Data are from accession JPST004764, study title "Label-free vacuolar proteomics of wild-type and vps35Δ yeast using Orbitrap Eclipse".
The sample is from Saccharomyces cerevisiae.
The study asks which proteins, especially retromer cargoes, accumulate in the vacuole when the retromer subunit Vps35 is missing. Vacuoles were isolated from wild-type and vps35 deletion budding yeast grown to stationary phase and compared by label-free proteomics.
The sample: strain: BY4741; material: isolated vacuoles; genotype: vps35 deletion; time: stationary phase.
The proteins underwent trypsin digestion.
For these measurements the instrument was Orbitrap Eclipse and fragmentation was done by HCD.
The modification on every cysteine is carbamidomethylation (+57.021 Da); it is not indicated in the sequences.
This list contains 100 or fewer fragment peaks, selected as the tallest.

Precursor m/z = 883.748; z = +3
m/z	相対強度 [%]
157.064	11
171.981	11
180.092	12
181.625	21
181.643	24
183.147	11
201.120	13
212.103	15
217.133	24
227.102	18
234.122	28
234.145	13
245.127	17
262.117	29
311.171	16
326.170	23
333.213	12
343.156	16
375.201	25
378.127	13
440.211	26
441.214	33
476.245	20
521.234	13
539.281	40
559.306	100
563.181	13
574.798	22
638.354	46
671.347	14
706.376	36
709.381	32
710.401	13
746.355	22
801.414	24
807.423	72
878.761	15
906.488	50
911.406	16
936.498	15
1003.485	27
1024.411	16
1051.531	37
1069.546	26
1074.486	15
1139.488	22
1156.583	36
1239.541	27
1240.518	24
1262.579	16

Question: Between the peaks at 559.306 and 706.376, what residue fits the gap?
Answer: It works out to 147.070, which fits phenylalanine (F) (residue mass 147.068).

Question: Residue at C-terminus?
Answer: K = lysine.

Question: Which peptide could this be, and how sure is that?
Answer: NFLTDPLMASDCQSYVTFPEVSK
Estimated probability: 90%

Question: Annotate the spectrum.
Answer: y(5) = 559.31; y(7) = 807.42; y(8) = 906.49; y(9)-H2O = 1051.53; y(6) = 706.38; y(10) = 1156.58; b(2) = 262.12; a(2) = 234.12; b(9) = 1003.49; y(9) = 1069.55; b(3) = 375.20; b(7) = 801.41; FP-CO internal = 217.13; DPL internal = 326.17; b(4) = 476.25; PE internal = 227.10; FP internal = 245.13; y(2) = 234.15; y(3) = 333.21

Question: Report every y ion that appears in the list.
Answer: y2, y3, y5, y6, y7, y8, y9 and y10.

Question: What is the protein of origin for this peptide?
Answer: Nitrogen permease regulator 2 (NPR2, P39923), residues 323 to 345.

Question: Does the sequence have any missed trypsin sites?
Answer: Zero missed sites.